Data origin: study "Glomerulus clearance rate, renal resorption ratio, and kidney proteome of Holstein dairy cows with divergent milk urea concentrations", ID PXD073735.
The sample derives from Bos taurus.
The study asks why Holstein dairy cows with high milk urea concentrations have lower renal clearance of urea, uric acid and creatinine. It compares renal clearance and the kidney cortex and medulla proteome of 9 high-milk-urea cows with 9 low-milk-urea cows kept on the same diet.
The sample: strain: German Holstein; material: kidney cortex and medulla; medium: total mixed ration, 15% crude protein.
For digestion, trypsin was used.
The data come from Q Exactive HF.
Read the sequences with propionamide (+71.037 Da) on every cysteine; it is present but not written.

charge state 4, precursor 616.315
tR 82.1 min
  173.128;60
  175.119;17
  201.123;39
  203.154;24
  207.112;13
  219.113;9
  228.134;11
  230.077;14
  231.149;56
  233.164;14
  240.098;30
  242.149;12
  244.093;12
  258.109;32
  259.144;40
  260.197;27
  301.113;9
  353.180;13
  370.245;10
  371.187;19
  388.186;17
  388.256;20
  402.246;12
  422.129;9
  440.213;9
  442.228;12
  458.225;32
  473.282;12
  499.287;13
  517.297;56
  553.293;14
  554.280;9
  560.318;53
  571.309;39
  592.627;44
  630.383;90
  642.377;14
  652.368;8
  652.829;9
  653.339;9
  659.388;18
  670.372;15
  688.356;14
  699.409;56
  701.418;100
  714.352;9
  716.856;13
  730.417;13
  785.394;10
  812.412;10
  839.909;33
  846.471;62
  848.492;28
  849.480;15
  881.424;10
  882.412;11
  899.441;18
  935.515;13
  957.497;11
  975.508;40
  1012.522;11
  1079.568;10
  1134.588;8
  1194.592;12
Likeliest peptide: TVEQIVDNLQQDGSSFALEQLK
ID confidence: 0.99
Modifications: none
Share of listed intensity explained: 57%
Bonds covered: 16 of 21
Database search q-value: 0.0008
Protein match: 3-hydroxyisobutyryl-CoA hydrolase, mitochondrial (HIBCH, Q2HJ73)
Location: 276-297
Measured neutral mass: 2461.231 Da
Peptide ends: one end was not made by the enzyme
Order taken from the database: T1-V2, E3-Q4, G13-S14, L21-K22
Annotated peaks: a2 at 173.128 | b2 at 201.123 | int FA at 219.113 | int NL at 228.134 | int DN at 230.077 | int EQ-H2O at 240.098 | int QI at 242.149 | int QD at 244.093 | int EQ at 258.109 | y2 at 260.197 | int QDG at 301.113 | y3-H2O at 370.245 | y3 at 388.256 | b4-H2O at 440.213 | int IVDN at 442.228 | b4 at 458.225 | y4-H2O at 499.287 | y4 at 517.297 | b5-H2O at 553.293 | b5-NH3 at 554.280 | b5 at 571.309 | y5 at 630.383 | a6 at 642.377 | b6-H2O at 652.368 | y12-H2O^2+ at 652.829 | b6-NH3 at 653.339 | b6 at 670.372 | y6 at 701.418 | y13-H2O^2+ at 716.856 | b7 at 785.394 | y7 at 848.492 | b8-H2O at 881.424 | b8-NH3 at 882.412 | b8 at 899.441 | y8 at 935.515 | b9 at 1012.522 | y10 at 1079.568 | y11 at 1194.592